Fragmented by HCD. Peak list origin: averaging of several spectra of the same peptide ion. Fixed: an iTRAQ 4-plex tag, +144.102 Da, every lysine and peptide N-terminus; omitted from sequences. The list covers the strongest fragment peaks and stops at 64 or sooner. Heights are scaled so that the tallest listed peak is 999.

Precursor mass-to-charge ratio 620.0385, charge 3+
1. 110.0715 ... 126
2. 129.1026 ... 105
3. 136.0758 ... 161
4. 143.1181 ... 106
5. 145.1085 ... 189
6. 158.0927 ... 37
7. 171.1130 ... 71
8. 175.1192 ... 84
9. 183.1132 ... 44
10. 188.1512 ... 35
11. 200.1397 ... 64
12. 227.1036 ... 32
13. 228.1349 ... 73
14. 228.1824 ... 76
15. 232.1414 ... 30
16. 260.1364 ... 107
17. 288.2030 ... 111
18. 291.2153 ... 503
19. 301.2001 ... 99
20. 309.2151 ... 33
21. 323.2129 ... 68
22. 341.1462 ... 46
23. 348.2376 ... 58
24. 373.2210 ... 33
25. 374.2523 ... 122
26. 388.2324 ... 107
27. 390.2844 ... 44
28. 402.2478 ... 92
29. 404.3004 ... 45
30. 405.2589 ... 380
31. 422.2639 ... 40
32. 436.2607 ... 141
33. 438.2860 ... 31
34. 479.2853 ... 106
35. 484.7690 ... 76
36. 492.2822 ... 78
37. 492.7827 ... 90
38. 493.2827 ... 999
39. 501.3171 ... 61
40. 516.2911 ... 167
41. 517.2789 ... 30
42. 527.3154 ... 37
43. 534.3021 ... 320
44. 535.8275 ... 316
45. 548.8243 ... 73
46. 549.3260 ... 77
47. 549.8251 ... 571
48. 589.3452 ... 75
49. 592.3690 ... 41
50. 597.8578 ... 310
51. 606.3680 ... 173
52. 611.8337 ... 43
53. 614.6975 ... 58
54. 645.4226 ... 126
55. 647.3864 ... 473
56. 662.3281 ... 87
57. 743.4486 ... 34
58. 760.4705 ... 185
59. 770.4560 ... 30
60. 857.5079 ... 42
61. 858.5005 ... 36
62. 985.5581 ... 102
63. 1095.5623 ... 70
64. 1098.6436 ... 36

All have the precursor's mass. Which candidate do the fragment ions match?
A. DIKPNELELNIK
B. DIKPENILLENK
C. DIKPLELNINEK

B, namely DIKPENILLENK.

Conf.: 0.99
Interpreted peaks:
493.2827,b6^2+
549.8251,b7^2+
291.2153,y1
647.3864,y4
405.2589,y2
534.3021,y3
597.8578,b8-NH3^2+
145.1085,tag ion
760.4705,y5
606.3680,b8^2+
516.2911,y3-H2O
436.2607,b5^2+
645.4226,b3
388.2324,y2-NH3
260.1364,b1
985.5581,b6
484.7690,b6-NH3^2+
228.1349,internal NI
323.2129,b3^2+
200.1397,internal NI-CO
341.1462,internal PEN
1098.6436,b7
743.4486,y10^2+
373.2210,b2
227.1036,internal PE
517.2789,y3-NH3
232.1414,a1